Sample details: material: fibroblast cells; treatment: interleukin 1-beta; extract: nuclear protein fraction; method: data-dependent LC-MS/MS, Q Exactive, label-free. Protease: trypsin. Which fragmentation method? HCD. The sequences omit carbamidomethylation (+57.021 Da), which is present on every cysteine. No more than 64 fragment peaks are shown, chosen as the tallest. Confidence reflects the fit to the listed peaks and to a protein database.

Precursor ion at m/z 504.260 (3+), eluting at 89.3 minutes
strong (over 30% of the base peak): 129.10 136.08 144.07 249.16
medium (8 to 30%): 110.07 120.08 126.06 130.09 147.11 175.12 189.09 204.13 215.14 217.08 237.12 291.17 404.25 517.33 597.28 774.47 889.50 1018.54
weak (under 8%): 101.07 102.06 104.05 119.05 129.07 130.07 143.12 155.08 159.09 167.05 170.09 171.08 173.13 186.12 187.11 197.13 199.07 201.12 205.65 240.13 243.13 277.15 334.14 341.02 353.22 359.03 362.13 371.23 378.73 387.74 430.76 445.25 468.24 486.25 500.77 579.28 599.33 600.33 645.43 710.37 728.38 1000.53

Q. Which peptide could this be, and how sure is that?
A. DTYIEN[+0.9840]EKLISGK - 99%

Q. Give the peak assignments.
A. imm. E (102.06), y(1)-H2O (129.10), y(1)-NH3 (130.09), imm. Y (136.08), y(1) (147.11), internal-IS-CO (173.13), y(2)-H2O (186.12), y(2)-NH3 (187.11), a(2) (189.09), b(2)-H2O (199.07), internal-IS (201.12), y(2) (204.13), internal-IE-CO (215.14), b(2) (217.08), internal-IE (243.13), internal-YI-CO (249.16), internal-YI (277.15), y(3) (291.17), internal-EKL-H2O (353.22), b(3)-H2O (362.13), internal-EKL (371.23), y(7)-H2O^2 (378.73), y(7)^2 (387.74), y(4) (404.25), y(8)^2 (445.25), internal-N[+0.9840]EKL (486.25), y(9)-H2O^2 (500.77), y(5) (517.33), y(6) (645.43), y(7) (774.47), y(8) (889.50), y(9)-H2O (1000.53), y(9) (1018.54)